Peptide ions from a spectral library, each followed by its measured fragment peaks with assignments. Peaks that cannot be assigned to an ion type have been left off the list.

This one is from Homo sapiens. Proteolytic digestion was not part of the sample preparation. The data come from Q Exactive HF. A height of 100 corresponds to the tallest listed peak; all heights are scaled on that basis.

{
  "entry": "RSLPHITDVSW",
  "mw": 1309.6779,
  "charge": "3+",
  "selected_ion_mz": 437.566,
  "msms": [[110.071, 36, "imm H"], [159.091, 52, "imm W"], [187.108, 8, "internal VS"], [205.097, 49, "y1"], [217.081, 7, "internal TD"], [235.118, 4, "internal PH"], [292.128, 14, "y2"], [296.171, 100, "b5 2+"], [352.713, 19, "b6 2+"], [357.224, 20, "b3"], [394.233, 12, "b7-H2O 2+"], [403.236, 19, "b7 2+"], [451.745, 22, "b8-H2O 2+"], [454.277, 18, "b4"], [460.750, 76, "b8 2+"], [563.340, 11, "a5"], [591.336, 55, "b5"], [920.487, 6, "b8"]]
}
Confidence: 0.99

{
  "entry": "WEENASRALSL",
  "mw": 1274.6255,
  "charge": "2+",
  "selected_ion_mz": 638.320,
  "msms": [[102.055, 19, "imm E"], [132.102, 23, "y1"], [159.091, 100, "imm W"], [185.128, 5, "internal AL"], [201.123, 8, "y2-H2O"], [219.133, 16, "y2"], [288.134, 22, "a2"], [316.129, 22, "b2"], [445.172, 5, "b3"], [646.388, 12, "y6"], [717.424, 12, "y7"], [831.463, 19, "y8"], [943.490, 9, "y9-NH3"], [960.511, 39, "y9"], [1089.555, 21, "y10"]]
}
Confidence: 0.99

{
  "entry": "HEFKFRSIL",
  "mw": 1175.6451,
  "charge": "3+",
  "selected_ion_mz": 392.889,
  "msms": [[84.081, 29, "imm K-NH3"], [86.097, 100, "imm L/I"], [110.071, 79, "imm H"], [120.081, 30, "imm F"], [132.102, 33, "y1"], [239.113, 14, "a2"], [249.097, 10, "b2-H2O"], [267.108, 30, "b2"], [396.165, 16, "b3-H2O"], [414.177, 5, "b3"], [457.734, 7, "b7-H2O 2+"], [466.740, 7, "b7 2+"], [635.384, 13, "y5"]]
}
Confidence: 0.99

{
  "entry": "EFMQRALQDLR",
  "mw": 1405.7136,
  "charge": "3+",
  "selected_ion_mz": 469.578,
  "msms": [[101.071, 7, "imm Q"], [102.055, 8, "a1"], [104.053, 36, "imm M"], [112.087, 4, "imm R-NH3"], [120.081, 38, "imm F"], [158.093, 6, "y1-NH3"], [175.119, 19, "y1"], [249.123, 15, "a2"], [271.177, 5, "y2-NH3"], [285.167, 8, "internal QR"], [288.203, 100, "y2"], [337.659, 6, "b5-H2O 2+"], [390.149, 5, "b3-H2O"], [403.232, 7, "y3"], [436.262, 4, "y7 2+"], [500.288, 14, "y8 2+"], [531.291, 11, "y4"], [565.810, 16, "y9 2+"], [644.369, 5, "y5"], [674.306, 9, "b5-H2O"], [715.411, 5, "y6"], [745.344, 7, "b6-H2O"]]
}
Confidence: 0.99